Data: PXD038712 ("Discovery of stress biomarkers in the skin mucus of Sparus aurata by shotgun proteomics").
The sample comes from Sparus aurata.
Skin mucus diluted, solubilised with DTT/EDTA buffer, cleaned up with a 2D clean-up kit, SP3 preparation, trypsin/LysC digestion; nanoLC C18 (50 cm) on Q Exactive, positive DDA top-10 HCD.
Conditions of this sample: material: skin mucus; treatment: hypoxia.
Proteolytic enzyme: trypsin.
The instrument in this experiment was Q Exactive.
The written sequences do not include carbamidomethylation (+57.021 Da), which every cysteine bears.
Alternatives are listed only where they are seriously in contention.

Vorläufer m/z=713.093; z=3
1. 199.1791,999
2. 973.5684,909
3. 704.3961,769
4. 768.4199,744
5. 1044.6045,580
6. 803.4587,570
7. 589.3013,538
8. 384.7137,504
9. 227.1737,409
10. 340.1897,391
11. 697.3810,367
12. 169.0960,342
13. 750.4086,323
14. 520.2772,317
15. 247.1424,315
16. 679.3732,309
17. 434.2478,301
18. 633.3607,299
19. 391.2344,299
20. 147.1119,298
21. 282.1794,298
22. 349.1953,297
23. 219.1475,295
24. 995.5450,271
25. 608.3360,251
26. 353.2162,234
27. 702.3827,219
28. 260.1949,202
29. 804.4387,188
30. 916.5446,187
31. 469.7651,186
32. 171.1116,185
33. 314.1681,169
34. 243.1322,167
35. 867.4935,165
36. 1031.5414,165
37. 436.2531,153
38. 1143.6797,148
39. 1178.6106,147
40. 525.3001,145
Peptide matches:
1. IIPAIATATAAVAGLVALEMIK: secure, 99%
Mods: none; Chemical formula: C98H173N23O27S; Intensity explained: 55%; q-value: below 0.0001; Taxon: Sparus aurata; Measured neutral mass: 2136.257 Da; Residues whose order the peaks leave open: P3-A11
Interpreted peaks: 147.1119 y1, 169.0960 internal PA, 171.1116 internal AV, 199.1791 a2, 227.1737 b2, 243.1322 internal LE, 260.1949 y2, 282.1794 internal IPA, 314.1681 internal ALE, 353.2162 internal PAIA, 391.2344 y3, 520.2772 y4, 525.3001 internal PAIATA, 633.3607 y5, 704.3961 y6, 803.4587 y7, 916.5446 y8, 973.5684 y9, 1044.6045 y10, 1143.6797 y11